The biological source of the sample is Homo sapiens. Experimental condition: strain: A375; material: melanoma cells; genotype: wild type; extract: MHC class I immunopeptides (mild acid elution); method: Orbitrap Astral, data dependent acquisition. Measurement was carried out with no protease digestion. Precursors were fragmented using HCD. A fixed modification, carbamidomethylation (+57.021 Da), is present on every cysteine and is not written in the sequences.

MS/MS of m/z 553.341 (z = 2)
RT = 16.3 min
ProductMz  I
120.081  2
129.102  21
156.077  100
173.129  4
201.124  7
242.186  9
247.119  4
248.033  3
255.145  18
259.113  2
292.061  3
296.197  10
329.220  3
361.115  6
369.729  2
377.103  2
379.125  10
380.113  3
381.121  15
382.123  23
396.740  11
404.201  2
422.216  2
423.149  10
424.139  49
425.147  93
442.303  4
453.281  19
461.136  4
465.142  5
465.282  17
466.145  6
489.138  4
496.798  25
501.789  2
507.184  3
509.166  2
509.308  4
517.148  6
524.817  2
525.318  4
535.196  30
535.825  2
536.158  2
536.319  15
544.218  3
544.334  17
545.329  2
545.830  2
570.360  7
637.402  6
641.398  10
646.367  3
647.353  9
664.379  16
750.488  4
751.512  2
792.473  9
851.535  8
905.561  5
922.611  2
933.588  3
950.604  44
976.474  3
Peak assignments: 156.077 (y1+); 173.129 (a2+); 201.124 (b2+); 242.186 (internal-LK); 255.145 (y2+); 296.197 (b3-H2O+); 329.220 (internal-SLK); 369.729 (b7++); 396.740 (y7++); 442.303 (b4+); 453.281 (y8++); 465.282 (y4+); 496.798 (y9++); 536.319 (y5+); 544.334 (precursor-H2O++); 570.360 (b5+); 641.398 (b6+); 647.353 (y6-NH3+); 664.379 (y6+); 792.473 (y7+); 851.535 (b8+); 905.561 (y8+); 922.611 (a9+); 950.604 (b9+)
Peptide matches:
1) ISLKQAPLVH	0.99
Calculated monoisotopic mass: 1104.6655 Da; Matched intensity: 51%; Protein match: Clathrin light chain A (CLTA, P09496); Species: Homo sapiens; Neutral mass: 1104.667 Da; Order not fixed by the main ion series: none